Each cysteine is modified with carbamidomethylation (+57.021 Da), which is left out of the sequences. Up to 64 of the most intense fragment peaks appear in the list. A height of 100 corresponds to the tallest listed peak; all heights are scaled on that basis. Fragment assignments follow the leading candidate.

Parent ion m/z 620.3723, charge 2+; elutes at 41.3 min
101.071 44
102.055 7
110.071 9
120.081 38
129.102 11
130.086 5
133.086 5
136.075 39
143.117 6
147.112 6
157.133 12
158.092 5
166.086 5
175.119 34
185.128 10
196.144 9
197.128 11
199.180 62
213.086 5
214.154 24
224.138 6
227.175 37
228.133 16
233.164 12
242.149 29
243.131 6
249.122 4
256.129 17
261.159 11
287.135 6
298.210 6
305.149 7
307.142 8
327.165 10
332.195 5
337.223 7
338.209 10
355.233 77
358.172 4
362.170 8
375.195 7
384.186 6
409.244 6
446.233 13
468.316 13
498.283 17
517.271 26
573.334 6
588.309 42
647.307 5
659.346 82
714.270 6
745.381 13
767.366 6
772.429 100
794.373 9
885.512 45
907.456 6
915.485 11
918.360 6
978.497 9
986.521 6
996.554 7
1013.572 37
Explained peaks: imm Q = 101.071; imm E = 102.055; int. LA-CO = 157.133; y1-NH3 = 158.092; y1 = 175.119; int. LA = 185.128; a2 = 199.180; int. IQ-CO = 214.154; b2 = 227.175; int. IQ = 242.149; y2-NH3 = 287.135; int. ILA = 298.210; b3-H2O = 337.223; b3-NH3 = 338.209; b3 = 355.233; y3-NH3 = 358.172; y3 = 375.195; y4 = 446.233; b4 = 468.316; y10-H2O 2+ = 498.283; y5 = 517.271; y6 = 588.309; y7 = 659.346; y8 = 772.429; y9 = 885.512; y10 = 1013.572
First choice: LIQILAAAAAER
ID confidence: 0.99
Close rivals: none
PTMs: none | Bond coverage: 9 of 11 | Protein match: Poly(ADP-ribose) glycohydrolase (PARG, Q86W56) | Position in protein: 884-895 | Protein's organism: Homo sapiens

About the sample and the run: Biological source: Homo sapiens. Fragmentation = HCD.